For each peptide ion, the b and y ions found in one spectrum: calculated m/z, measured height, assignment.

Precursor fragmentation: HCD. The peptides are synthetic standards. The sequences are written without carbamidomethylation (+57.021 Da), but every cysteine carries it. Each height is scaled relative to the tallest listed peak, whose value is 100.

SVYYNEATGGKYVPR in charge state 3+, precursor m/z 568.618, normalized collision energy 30
175.119 | 2 "y1"
187.108 | 32 "b2"
272.172 | 18 "y2"
350.171 | 6 "b3"
371.240 | 6 "y3"
388.724 | 2 "y7^2+"
439.248 | 5 "y8^2+"
474.767 | 10 "y9^2+"
534.303 | 8 "y4"
539.288 | 11 "y10^2+"
596.309 | 61 "y11^2+"
662.398 | 2 "y5"
677.841 | 62 "y12^2+"
719.420 | 4 "y6"
759.373 | 100 "y13^2+"
776.441 | 16 "y7"
877.489 | 18 "y8"
948.526 | 14 "y9"
1077.569 | 5 "y10"
1191.612 | 7 "y11"

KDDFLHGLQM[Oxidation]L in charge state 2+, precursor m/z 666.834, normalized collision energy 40
132.102 | 31 "y1"
244.129 | 49 "b2"
279.137 | 81 "y2"
359.156 | 40 "b3"
378.687 | 61 "b6^2+"
407.196 | 100 "y3"
463.740 | 27 "b8^2+"
506.225 | 16 "b4"
527.769 | 13 "b9^2+"
601.287 | 18 "b10^2+"
619.309 | 45 "b5"
714.360 | 13 "y6"
756.367 | 40 "b6"
813.389 | 34 "b7"
926.473 | 60 "b8"
1054.532 | 9 "b9"

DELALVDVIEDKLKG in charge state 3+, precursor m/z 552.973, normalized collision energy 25
204.134 | 7 "y2"
245.077 | 84 "b2"
358.161 | 22 "b3"
429.198 | 15 "b4"
445.313 | 3 "y4"
508.785 | 9 "y9^2+"
558.319 | 31 "y10^2+"
560.340 | 3 "y5"
614.861 | 59 "y11^2+"
650.380 | 100 "y12^2+"
689.383 | 8 "y6"
706.922 | 89 "y13^2+"
802.467 | 11 "y7"
901.535 | 4 "y8"
1016.562 | 16 "y9"
1115.631 | 8 "y10"

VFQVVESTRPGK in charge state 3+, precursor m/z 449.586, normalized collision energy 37
147.113 | 11 "y1"
204.134 | 6 "y2"
247.144 | 13 "b2"
301.187 | 27 "y3"
323.188 | 5 "y6^2+"
375.203 | 16 "b3"
387.709 | 5 "y7^2+"
437.243 | 7 "y8^2+"
457.288 | 6 "y4"
486.777 | 1 "y9^2+"
558.336 | 17 "y5"
645.368 | 77 "y6"
774.410 | 100 "y7"
873.479 | 77 "y8"
972.547 | 25 "y9"

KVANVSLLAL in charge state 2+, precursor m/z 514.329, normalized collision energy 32
132.102 | 54 "y1"
203.139 | 54 "y2"
299.208 | 2 "b3"
300.179 | 5 "b6^2+"
316.223 | 3 "y3"
356.721 | 2 "b7^2+"
413.263 | 3 "b8^2+"
512.319 | 12 "b5"
599.351 | 18 "b6"
712.435 | 100 "b7"
825.519 | 54 "b8"
896.556 | 19 "b9"

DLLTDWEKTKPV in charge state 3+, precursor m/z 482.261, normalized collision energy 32
215.139 | 100 "y2"
229.118 | 30 "b2"
342.202 | 4 "b3"
343.234 | 6 "y3"
444.253 | 13 "y7^2+"
501.766 | 17 "y8^2+"
552.290 | 35 "y9^2+"
572.377 | 13 "y5"
608.832 | 28 "y10^2+"
701.419 | 13 "y6"
887.499 | 11 "y7"
1002.525 | 22 "y8"
1103.573 | 2 "y9"

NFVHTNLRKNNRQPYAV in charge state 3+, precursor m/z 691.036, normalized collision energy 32
118.086 | 3 "y1"
189.123 | 2 "y2"
262.119 | 26 "b2"
361.187 | 11 "b3"
449.239 | 2 "y4"
498.246 | 2 "b4"
623.344 | 3 "y10^2+"
679.886 | 2 "y11^2+"
736.908 | 9 "y12^2+"
747.905 | 1 "b12^2+"
787.432 | 45 "y13^2+"
847.442 | 14 "y7"
855.961 | 100 "y14^2+"
905.495 | 58 "y15^2+"
961.485 | 1 "y8"
979.029 | 3 "y16^2+"
1089.580 | 2 "y9"